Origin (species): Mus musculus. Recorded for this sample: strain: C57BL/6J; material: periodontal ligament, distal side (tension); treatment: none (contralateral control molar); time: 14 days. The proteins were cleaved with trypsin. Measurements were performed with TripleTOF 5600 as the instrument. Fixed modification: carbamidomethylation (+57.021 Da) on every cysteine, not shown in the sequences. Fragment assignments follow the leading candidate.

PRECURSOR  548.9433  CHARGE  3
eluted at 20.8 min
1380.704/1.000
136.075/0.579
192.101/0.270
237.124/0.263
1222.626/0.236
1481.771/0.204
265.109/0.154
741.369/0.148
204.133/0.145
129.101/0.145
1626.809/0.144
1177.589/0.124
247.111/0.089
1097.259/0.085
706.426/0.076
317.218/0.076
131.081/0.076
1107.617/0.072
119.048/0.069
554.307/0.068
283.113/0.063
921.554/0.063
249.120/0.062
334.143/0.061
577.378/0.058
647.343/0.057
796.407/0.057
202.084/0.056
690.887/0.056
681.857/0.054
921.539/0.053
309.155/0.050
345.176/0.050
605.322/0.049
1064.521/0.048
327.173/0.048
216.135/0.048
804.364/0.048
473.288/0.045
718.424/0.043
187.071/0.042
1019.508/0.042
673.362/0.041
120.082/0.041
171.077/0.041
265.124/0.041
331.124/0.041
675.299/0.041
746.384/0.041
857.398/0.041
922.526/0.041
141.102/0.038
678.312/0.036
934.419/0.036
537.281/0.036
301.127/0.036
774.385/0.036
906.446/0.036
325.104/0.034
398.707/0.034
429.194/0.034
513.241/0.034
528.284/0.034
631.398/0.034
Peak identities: 120.082: immonium F, 136.075: immonium Y, 187.071: int(AD), 204.133: y2, 216.135: int(SK), 237.124: a2, 247.111: b2-H2O, 265.124: b2, 317.218: y3, 331.124: int(SADG), 334.143: b3-H2O, 345.176: int(ESK), 554.307: y10++, 577.378: y5, 647.343: y12++, 681.857: y13-H2O++, 706.426: y6, 741.369: y14++, 921.539: y8, 1107.617: y10, 1222.626: y11, 1380.704: y13, 1481.771: y14
Leading candidate: YTSADGESKEFLIGK
Conf.: confident, 99%
Runners-up: none in contention
Modified residues: none
Bond coverage: 10 of 14
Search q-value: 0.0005
Organism: Mus musculus